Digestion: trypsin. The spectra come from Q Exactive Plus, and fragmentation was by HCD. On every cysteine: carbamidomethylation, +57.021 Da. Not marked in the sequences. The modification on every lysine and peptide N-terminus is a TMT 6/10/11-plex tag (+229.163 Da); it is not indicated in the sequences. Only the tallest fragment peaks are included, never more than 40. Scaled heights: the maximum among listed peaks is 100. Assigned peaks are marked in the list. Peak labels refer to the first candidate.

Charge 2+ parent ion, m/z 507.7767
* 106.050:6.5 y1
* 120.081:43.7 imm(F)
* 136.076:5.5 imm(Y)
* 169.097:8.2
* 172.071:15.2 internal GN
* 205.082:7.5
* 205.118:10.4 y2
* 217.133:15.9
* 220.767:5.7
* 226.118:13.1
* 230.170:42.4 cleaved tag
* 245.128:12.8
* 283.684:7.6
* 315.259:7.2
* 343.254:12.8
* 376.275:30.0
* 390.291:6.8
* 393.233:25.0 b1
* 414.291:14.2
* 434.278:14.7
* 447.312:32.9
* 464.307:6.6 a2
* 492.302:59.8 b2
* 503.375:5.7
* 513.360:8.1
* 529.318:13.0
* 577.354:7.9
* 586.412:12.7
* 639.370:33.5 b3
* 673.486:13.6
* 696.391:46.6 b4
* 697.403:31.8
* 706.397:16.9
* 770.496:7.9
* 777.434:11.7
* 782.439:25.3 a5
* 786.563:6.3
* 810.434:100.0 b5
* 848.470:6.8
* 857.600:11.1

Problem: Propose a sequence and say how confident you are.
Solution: YVFGNVS [99%]

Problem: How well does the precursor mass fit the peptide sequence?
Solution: Calculation gives m/z 507.7765, hence an error of +0.4 ppm.

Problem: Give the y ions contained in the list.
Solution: y1 and y2.

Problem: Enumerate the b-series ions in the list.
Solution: b1, b2, b3, b4 and b5.

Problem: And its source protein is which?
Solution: Outer membrane lipid asymmetry maintenance protein MlaD (mlaD, A0A6P1ZKG5), residues 143 to 149.